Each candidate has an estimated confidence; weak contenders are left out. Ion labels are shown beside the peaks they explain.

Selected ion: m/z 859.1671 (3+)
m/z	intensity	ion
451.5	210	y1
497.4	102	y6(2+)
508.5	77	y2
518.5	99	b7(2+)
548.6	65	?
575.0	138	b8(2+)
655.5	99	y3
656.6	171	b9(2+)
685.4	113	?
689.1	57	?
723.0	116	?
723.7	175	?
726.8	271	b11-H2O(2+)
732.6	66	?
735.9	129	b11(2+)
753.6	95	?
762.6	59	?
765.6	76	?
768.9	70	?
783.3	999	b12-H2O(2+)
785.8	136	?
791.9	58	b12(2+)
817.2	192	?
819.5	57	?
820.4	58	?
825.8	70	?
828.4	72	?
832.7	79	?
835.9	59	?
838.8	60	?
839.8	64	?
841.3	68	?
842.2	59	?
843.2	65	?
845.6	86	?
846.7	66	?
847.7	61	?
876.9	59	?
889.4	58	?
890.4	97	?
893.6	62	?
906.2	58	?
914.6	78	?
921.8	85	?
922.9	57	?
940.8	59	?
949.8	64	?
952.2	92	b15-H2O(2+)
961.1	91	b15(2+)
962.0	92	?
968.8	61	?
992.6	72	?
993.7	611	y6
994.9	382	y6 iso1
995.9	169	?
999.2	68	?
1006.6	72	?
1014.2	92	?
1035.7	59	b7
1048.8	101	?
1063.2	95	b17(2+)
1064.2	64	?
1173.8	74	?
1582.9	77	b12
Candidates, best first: {"[TMTpro]-GLM[Oxidation]TLQALYGTIPQIFGK[TMTpro]": "90%"}
Elemental formula: C107[13C]14H197N23[15N]4O31S
Cleavages seen: 8 of 17
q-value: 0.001
Precursor neutral mass: 2574.479 Da
Residues the ladder does not order: G1-A7, G10-T11, P13-I15

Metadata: The sample was prepared from Homo sapiens. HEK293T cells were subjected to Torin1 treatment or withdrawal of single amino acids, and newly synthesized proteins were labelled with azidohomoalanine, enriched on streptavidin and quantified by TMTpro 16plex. Experimental condition: strain: HEK293T; material: cultured cells; extract: AHA-labelled newly synthesized proteins, streptavidin enrichment. Proteolytic enzyme: trypsin. Measured on Orbitrap Fusion Lumos (CID). MS2 resolution: low (0.5 m/z tolerance).